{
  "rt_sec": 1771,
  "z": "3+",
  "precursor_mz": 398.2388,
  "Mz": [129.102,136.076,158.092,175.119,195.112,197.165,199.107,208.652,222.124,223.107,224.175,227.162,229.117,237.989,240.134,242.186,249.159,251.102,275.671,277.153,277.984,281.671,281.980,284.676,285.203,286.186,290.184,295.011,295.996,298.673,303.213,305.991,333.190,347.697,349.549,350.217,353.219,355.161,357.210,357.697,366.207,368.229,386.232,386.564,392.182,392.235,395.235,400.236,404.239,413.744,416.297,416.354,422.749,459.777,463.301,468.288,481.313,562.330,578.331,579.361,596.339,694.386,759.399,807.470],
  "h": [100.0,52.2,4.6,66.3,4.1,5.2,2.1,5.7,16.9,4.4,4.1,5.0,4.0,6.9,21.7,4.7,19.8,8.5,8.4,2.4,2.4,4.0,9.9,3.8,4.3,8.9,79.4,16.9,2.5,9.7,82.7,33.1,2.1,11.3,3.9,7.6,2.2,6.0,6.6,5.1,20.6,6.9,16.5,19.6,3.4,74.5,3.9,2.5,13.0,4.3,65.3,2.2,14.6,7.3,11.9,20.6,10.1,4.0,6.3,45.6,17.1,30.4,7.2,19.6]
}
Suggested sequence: EKKLDYLKR - secure
Modifications: none; Calculated monoisotopic mass: 1191.6976 Da; Precursor mass error: -2.5 ppm; Precursor neutral mass: 1191.695 Da
Fragment ions:
immonium Y 136.076
y(1)-17 158.092
y(1) 175.119
y(3)^2 208.652
int(LD) 229.117
b(2)-18 240.134
int(KL) 242.186
int(YL-28) 249.159
int(YL) 277.153
y(4)-17^2 281.671
y(2)-18 285.203
y(2)-17 286.186
y(4)^2 290.184
b(5)-18^2 298.673
y(2) 303.213
y(5)^2 347.697
int(KLD) 357.210
b(3)-18 368.229
int(LDY) 392.182
precursor-18^3 392.235
y(6)-18^2 395.235
y(6)^2 404.239
y(3) 416.297
y(7)-17^2 459.777
y(7)^2 468.288
b(4)-18 481.313
y(4)-17 562.330
y(4) 579.361
b(5)-18 596.339
y(5) 694.386
b(6)-18 759.399
y(6) 807.470

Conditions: Species: Homo sapiens. Enzymatic digestion was performed using trypsin. The fragments were produced by HCD.